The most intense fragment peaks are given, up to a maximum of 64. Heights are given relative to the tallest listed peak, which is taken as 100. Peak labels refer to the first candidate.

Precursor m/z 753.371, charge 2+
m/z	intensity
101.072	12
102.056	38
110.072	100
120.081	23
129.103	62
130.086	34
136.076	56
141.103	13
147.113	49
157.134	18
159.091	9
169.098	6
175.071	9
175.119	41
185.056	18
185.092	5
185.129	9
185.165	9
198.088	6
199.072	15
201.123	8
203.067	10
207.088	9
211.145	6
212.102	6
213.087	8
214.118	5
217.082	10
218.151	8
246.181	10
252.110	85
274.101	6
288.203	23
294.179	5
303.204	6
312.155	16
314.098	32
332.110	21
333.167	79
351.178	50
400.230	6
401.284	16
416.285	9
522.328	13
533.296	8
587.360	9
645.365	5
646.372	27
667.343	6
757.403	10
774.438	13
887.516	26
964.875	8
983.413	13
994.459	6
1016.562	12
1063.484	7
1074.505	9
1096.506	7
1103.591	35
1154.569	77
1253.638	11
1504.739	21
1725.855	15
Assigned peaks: 101.072 immonium Q, 102.056 immonium E, 129.103 y1-H2O, 130.086 y1-NH3, 147.113 y1, 175.071 a2, 185.056 b2-H2O, 203.067 b2, 303.204 y2, 314.098 b3-H2O, 332.110 b3, 416.285 y3, 646.372 y5, 757.403 y6-NH3, 774.438 y6, 887.516 y7, 1016.562 y8, 1103.591 y9
Likeliest peptide: DSEASEIQTELK(+27.99)K
Confidence: strong
Modifications: formylation on K12
Elemental formula: C62H104N16O27
Theoretical neutral mass: 1504.7257 Da
Cleavages seen: 10 of 12
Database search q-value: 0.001
Species: Trypanosoma brucei
Measured neutral mass: 1504.727 Da
Residues whose order the peaks leave open: D1-S2, T9-E10

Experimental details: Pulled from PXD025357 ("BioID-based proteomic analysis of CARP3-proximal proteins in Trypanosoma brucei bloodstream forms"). organism=Trypanosoma brucei. Experimental condition: material: cells; time: bloodstream form. For digestion, trypsin was used. Note that the instrument was Q Exactive. Where isotope peaks gave a fragment's charge, it was converted to its singly charged m/z.